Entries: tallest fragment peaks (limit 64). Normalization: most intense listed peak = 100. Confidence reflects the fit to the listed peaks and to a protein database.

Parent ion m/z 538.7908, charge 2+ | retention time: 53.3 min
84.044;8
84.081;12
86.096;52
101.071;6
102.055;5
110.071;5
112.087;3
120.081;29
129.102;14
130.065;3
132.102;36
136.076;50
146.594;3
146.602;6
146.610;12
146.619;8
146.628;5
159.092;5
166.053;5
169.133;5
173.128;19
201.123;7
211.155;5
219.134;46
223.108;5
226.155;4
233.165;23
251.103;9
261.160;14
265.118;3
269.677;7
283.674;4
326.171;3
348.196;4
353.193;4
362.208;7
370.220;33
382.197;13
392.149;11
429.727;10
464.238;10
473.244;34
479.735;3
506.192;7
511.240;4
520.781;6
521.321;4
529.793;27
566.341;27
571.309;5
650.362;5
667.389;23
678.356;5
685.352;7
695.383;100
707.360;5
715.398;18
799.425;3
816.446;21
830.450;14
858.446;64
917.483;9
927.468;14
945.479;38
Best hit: RVNPVEYSI [99%]
Mods: none; Monoisotopic mass: 1075.5662 Da; Mass error: +0.8 ppm; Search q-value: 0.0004; Protein: Sphingomyelin phosphodiesterase 4 (SMPD4, Q9NXE4); Observed mass: 1075.567 Da; Residues the ladder does not order: R1-N3, P4-V5
Marked peaks:
  695.383 b6
  858.446 b7
  86.096 immonium L/I
  136.076 immonium Y
  219.134 y2
  945.479 b8
  132.102 y1
  473.244 b8^2
  370.220 b3
  566.341 b5
  667.389 a6
  830.450 a7
  927.468 b8-H2O
  382.197 y3
  429.727 b7^2
  464.238 b8-H2O^2
  251.103 internal YS
  917.483 a8
  84.044 immonium E-H2O
  201.123 y2-H2O
  707.360 y6
  223.108 internal YS-CO
  678.356 b6-NH3
  102.055 immonium E
  283.674 b5^2
  353.193 b3-NH3
  511.240 y4
  348.196 b6^2
  112.087 immonium R-NH3
  326.171 internal PVE
Probable second peptide in the scan: SLQELNPEM(+15.99) [z=2] - y1 166.053, y3 392.149, y4 506.192, b5 571.309, b6 685.352

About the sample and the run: The sample derives from Homo sapiens. HLA-I complexes from SK-N-MC/HLA-A*02:01 cells were immunoprecipitated (bb7.2 then w6/32) and acid-eluted. Peptides were fractionated on monolithic C18 RP-HPLC into pools, then analysed label-free on an Orbitrap Fusion. Peptides analyzed as is, no protease digest. The spectra come from Orbitrap Fusion, and fragmentation was by HCD.